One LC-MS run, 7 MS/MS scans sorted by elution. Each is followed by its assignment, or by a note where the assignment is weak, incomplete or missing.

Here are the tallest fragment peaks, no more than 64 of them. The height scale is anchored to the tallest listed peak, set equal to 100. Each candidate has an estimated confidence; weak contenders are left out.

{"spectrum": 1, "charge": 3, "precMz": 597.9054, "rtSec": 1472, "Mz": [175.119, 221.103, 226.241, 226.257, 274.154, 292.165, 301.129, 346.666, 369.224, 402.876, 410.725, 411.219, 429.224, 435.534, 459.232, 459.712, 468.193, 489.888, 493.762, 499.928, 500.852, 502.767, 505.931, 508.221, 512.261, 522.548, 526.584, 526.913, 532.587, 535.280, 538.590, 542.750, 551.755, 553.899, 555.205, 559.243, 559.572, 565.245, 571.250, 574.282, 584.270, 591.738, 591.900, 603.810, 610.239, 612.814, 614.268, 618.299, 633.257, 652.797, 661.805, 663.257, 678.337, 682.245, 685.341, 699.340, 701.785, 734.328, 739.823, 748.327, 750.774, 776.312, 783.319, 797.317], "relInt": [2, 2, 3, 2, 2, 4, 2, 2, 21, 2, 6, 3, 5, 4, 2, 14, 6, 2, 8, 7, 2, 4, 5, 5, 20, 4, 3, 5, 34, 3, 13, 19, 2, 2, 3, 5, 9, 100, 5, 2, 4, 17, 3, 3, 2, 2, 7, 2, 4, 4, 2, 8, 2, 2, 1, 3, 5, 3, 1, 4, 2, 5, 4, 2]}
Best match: KYHT[+79.9663]PS[+79.9663]PERS[+79.9663]PPR
Confidence: 0.99
Competing matches: none close
Explained intensity: 58%
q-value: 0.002
Measured neutral mass: 1790.694 Da
What each peak is: y1 = 175.119 | b2-18 = 274.154 | b2 = 292.165 | int(YH) = 301.129 | y5^2 = 346.666 | y3 = 369.224 | y7-98^2 = 410.725 | b3 = 429.224 | y7^2 = 459.712 | y11^3 = 500.852 | b4-98 = 512.261 | y9-98^2 = 542.750 | y12^3 = 555.205 | prec-98^3 = 565.245 | y9^2 = 591.738 | prec-18^3 = 591.900 | b4 = 610.239 | y10-98^2 = 633.257 | b10-98^2 = 663.257 | y10^2 = 682.245 | y11-98^2 = 701.785 | y11^2 = 750.774 | b6-98 = 776.312 | y12-98^2 = 783.319

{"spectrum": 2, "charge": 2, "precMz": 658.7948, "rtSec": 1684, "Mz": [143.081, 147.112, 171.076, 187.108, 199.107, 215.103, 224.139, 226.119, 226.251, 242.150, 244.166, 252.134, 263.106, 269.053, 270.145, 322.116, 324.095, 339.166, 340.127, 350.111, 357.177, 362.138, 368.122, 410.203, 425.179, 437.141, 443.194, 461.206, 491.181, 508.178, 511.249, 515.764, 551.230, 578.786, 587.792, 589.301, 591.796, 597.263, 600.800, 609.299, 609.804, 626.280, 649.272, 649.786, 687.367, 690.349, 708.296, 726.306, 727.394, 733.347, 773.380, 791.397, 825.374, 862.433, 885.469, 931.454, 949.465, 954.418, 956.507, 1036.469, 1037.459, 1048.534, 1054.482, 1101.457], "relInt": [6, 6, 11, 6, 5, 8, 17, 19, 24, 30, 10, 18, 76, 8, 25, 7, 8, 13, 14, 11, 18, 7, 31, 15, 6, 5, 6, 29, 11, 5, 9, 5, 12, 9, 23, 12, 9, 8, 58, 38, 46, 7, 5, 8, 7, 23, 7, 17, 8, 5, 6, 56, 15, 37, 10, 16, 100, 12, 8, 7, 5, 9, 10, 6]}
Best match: S[+79.9663]TVSATTKPTPM[+15.9949]
Confidence: 0.60
Competing matches: ST[+79.9663]VSATTKPTPM[+15.9949] (0.35)
Measured neutral mass: 1315.575 Da
What each peak is (first sequence): b2-98 = 171.076 | int(VS) = 187.108 | y2-64 = 199.107 | y2 = 263.106 | b2 = 269.053 | b3-98 = 270.145 | a3 = 340.127 | b3-18 = 350.111 | b4-98 = 357.177 | b3 = 368.122 | b4-18 = 437.141 | y4-18 = 443.194 | y4 = 461.206 | b5-18 = 508.178 | y10-18^2 = 515.764 | y5 = 589.301 | prec-98^2 = 609.804 | prec-18^2 = 649.786 | y6 = 690.349 | y7-64 = 727.394 | y7-18 = 773.380 | y7 = 791.397 | y8 = 862.433 | y9-64 = 885.469 | y9-18 = 931.454 | y9 = 949.465 | b10-98 = 956.507 | b10-18 = 1036.469 | b10-17 = 1037.459 | y10 = 1048.534 | b10 = 1054.482

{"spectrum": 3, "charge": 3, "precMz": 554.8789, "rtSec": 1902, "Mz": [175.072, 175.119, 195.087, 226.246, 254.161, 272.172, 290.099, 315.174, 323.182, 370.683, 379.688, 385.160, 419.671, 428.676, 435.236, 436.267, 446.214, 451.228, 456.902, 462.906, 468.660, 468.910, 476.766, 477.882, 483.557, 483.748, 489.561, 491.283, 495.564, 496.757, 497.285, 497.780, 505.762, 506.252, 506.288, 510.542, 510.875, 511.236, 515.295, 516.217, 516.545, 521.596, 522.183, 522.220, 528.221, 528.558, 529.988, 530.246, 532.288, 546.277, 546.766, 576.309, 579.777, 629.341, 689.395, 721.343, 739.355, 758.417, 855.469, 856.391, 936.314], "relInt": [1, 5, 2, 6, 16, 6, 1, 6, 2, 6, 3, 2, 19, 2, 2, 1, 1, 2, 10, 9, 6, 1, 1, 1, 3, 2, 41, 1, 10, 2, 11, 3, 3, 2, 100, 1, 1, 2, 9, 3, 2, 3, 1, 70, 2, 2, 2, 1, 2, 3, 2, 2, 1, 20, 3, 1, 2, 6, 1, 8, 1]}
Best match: GRS[+79.9663]YS[+79.9663]RS[+79.9663]PPPYR
Confidence: 0.55
Competing matches: GRSY[+79.9663]S[+79.9663]RS[+79.9663]PPPYR (0.05)
Measured neutral mass: 1661.615 Da
What each peak is (first sequence): y1 = 175.119 | y5^2 = 315.174 | b6-98^2 = 385.160 | y3 = 435.236 | b4-98 = 446.214 | b7-98^2 = 468.660 | y8-98^2 = 511.236 | prec-98^3 = 522.220 | y4 = 532.288 | y5 = 629.341 | b7-98 = 936.314

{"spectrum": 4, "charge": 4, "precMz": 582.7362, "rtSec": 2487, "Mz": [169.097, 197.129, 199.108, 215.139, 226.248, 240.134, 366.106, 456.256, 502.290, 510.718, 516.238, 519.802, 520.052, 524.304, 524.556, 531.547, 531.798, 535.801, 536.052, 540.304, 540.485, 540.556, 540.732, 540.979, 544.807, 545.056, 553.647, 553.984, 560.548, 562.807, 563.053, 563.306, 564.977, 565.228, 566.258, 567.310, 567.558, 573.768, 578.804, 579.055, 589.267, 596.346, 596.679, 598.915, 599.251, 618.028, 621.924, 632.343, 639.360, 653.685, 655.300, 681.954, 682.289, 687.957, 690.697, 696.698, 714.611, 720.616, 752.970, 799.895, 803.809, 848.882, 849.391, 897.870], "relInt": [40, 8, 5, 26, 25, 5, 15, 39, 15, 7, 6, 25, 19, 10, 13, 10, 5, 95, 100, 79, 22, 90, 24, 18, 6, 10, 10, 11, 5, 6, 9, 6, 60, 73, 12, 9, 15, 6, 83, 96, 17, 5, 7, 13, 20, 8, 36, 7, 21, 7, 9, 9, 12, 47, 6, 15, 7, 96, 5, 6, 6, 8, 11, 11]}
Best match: no peptide assigned
Measured neutral mass: 2326.916 Da

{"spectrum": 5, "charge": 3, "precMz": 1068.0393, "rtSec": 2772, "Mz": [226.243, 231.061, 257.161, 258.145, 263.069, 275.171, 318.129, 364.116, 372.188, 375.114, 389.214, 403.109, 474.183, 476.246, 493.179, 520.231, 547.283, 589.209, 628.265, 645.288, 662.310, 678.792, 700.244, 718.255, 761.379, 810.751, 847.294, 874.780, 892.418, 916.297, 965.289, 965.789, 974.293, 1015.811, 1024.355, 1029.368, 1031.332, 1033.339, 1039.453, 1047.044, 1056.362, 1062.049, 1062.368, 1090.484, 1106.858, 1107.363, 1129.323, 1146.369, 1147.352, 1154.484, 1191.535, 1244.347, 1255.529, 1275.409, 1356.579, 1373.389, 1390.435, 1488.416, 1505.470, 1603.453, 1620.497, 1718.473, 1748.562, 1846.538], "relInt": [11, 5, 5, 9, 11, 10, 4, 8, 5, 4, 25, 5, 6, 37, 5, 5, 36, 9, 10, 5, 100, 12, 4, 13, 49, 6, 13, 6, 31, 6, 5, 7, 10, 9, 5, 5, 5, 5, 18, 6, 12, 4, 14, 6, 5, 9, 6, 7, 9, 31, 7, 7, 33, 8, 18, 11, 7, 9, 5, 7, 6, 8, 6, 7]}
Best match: VS[+79.9663]N[+0.9840]GDDEESDDEDDDQTTDM[+15.9949]MVDASNQK
Confidence: 0.90
Competing matches: none close
Explained intensity: 78%
Measured neutral mass: 3201.096 Da
What each peak is: int(DD) = 231.061 | y2-18 = 257.161 | y2-17 = 258.145 | int(DM[+15.9949]) = 263.069 | y2 = 275.171 | int(TTD) = 318.129 | int(TDM[+15.9949]) = 364.116 | y3-17 = 372.188 | y3 = 389.214 | int(N[+0.9840]GDD) = 403.109 | y4 = 476.246 | int(DM[+15.9949]MV) = 493.179 | y9^2 = 520.231 | y5 = 547.283 | y11^2 = 628.265 | y6-17 = 645.288 | y6 = 662.310 | y12^2 = 678.792 | b7-98 = 700.244 | y7 = 761.379 | y8 = 892.418 | y9 = 1039.453 | prec-17^3 = 1062.368 | y10-64 = 1090.484 | b10 = 1129.323 | b11-98 = 1146.369 | y10 = 1154.484 | y11-64 = 1191.535 | b11 = 1244.347 | y11 = 1255.529 | b12-98 = 1275.409 | y12 = 1356.579 | b12 = 1373.389 | b13-98 = 1390.435 | b13 = 1488.416 | b14-98 = 1505.470 | b14 = 1603.453 | b15-98 = 1620.497 | b15 = 1718.473 | b16-98 = 1748.562 | b16 = 1846.538

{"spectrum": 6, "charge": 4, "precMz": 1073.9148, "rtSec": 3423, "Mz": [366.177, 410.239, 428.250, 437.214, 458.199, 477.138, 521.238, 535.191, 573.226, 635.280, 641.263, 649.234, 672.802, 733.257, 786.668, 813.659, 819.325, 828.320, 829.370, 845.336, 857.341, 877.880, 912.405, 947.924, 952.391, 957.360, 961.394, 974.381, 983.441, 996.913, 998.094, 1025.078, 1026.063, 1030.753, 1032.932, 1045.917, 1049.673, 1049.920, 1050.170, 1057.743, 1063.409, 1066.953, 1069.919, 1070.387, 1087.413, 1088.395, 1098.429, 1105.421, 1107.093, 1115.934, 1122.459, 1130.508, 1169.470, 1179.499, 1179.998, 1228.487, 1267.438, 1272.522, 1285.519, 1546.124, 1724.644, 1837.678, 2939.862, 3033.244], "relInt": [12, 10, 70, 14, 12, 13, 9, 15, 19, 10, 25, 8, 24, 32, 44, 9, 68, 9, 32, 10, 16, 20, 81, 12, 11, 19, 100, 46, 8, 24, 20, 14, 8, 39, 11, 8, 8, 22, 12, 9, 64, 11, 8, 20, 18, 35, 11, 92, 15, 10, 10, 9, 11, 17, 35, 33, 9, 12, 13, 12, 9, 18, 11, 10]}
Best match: SQNQDSGQEMPS[+79.9663]PDAANPQS[+79.9663]AAPS[+79.9663]PTDGDREDQSEPPSK
Confidence: 0.75
Competing matches: none close
Measured neutral mass: 4291.630 Da
What each peak is: y4-18 = 410.239 | y4 = 428.250 | b4 = 458.199 | int(PS[+79.9663]PD) = 477.138 | int(PQS[+79.9663]AA) = 535.191 | b5 = 573.226 | y17^3 = 641.263 | y12^2 = 672.802 | y22^3 = 819.325 | b8-17 = 828.320 | y15^2 = 829.370 | b8 = 845.336 | y23^3 = 857.341 | y17-98^2 = 912.405 | y18-98^2 = 947.924 | y17-18^2 = 952.391 | b9-17 = 957.360 | y17^2 = 961.394 | b9 = 974.381 | y19-98^2 = 983.441 | y18^2 = 996.913 | y29^3 = 1063.409 | y20-98^2 = 1066.953 | b10-18 = 1087.413 | b10-17 = 1088.395 | b10 = 1105.421 | y30^3 = 1107.093 | y20^2 = 1115.934 | y22-98^2 = 1179.499 | y22-98^2 iso1 = 1179.998 | y22^2 = 1228.487 | y23^2 = 1285.519 | y31^2 = 1724.644 | b17 = 1837.678

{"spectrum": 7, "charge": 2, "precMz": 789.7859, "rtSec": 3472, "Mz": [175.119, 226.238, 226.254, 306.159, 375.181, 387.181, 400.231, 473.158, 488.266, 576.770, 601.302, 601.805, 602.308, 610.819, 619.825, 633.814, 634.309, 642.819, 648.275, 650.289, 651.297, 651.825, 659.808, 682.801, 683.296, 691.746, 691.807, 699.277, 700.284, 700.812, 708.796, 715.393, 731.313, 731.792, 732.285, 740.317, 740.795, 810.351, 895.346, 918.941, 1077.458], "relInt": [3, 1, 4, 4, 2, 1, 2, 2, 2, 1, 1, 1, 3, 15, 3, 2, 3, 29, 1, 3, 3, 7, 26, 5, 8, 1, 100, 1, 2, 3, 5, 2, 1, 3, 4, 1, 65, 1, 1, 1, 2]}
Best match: T[+79.9663]M[+15.9949]RNS[+79.9663]LNIS[+79.9663]MR
Confidence: 0.99
Competing matches: none close
Explained intensity: 28%
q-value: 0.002
Measured neutral mass: 1577.557 Da
What each peak is: y1 = 175.119 | y2 = 306.159 | y3-98 = 375.181 | b3-98 = 387.181 | y3 = 473.158 | y4-98 = 488.266 | y9-98^2 = 576.770 | y5-98 = 602.308 | y10-98^2 = 650.289 | y10^2 = 699.277 | y5 = 700.284 | y6-98 = 715.393 | prec-98^2 = 740.795 | b7-98 = 895.346

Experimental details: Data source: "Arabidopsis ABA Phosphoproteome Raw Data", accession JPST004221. organism=Arabidopsis thaliana. The study tracks how the Arabidopsis phosphoproteome responds to abscisic acid over time in shoots and roots. Two-week-old wild-type Col-0 seedlings were treated with 50 µM ABA for 0, 15, 30 and 90 min, with three independent biological replicates per condition. Experimental condition: strain: Col-0; genotype: wild type; material: root; treatment: abscisic acid (ABA); dose: 50 µM; time: 0 min; extract: phosphopeptide enrichment (HAMMOC). Digestion protease: trypsin. The instrument was Q Exactive, and the fragmentation method was HCD.